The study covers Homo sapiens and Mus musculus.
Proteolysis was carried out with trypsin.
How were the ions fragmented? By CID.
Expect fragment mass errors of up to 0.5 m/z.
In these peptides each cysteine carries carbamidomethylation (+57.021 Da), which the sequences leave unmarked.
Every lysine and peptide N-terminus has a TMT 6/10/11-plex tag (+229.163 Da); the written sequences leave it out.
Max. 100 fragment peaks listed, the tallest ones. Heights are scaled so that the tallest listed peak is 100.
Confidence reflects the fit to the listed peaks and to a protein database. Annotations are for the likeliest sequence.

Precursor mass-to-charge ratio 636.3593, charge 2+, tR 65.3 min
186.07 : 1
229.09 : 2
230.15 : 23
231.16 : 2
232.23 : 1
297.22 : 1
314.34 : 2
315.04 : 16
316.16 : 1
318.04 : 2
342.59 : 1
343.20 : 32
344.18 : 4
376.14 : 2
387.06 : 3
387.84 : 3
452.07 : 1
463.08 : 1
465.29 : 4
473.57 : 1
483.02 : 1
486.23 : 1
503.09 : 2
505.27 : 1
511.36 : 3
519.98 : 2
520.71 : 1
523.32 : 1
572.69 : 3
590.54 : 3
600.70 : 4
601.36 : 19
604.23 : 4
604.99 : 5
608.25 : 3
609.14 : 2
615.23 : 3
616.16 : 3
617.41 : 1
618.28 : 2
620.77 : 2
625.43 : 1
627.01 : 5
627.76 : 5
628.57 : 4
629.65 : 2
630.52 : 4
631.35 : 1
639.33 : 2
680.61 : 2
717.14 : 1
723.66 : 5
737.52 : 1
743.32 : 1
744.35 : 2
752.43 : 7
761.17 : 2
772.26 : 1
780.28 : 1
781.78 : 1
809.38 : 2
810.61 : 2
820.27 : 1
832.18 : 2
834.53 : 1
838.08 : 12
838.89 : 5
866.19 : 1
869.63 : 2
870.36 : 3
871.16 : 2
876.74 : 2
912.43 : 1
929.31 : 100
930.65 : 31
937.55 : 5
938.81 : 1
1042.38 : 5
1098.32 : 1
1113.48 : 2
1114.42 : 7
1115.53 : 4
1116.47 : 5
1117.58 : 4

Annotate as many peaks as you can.
- a1, 315.04
- b1, 343.20
- y8++, 465.29
- y4-NH3, 503.09
- b3, 511.36
- y5-H2O, 615.23
- b4, 639.33
- b5, 752.43
- y8, 929.31
- b7, 937.55

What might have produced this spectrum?
LPAQLGQCR, 99%

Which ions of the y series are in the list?
y8.

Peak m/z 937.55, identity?
The peak at m/z 937.55 is the ion b7, which here means the first 7 residues (LPAQLGQ), charge 1+.